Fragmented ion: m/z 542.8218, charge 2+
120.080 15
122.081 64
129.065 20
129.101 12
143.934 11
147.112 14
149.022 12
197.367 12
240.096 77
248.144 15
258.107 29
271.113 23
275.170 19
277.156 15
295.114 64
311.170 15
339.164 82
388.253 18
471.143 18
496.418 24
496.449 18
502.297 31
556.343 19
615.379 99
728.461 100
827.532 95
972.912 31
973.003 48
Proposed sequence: EQVLLNLQK
Confidence: very high, 99%
Mods: none
Molecular formula: C48H85N13O15
Theoretical neutral mass: 1083.6288 Da
Error: +0.2 ppm
Bond coverage: 7 of 8
Assignments:
129.101: y1-H2O
147.112: y1
240.096: b2-H2O
258.107: b2
275.170: y2
339.164: b3-H2O
388.253: y3
502.297: y4
615.379: y5
728.461: y6
827.532: y7

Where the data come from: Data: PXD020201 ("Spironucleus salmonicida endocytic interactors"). Sample organism: Spironucleus salmonicida. Native anti-HA co-immunoprecipitation from wild-type and HA-CHC transgenic S. salmonicida trophozoites without cross-linking; SDS-PAGE, Instant blue staining, in-gel trypsin digestion; label-free LC-MS/MS on Orbitrap Fusion Lumos; Scaffold spectral-count filtering. Conditions of this sample: extract: native anti-HA co-immunoprecipitation eluate. Proteins were proteolysed with trypsin. The instrument was Orbitrap Fusion Lumos.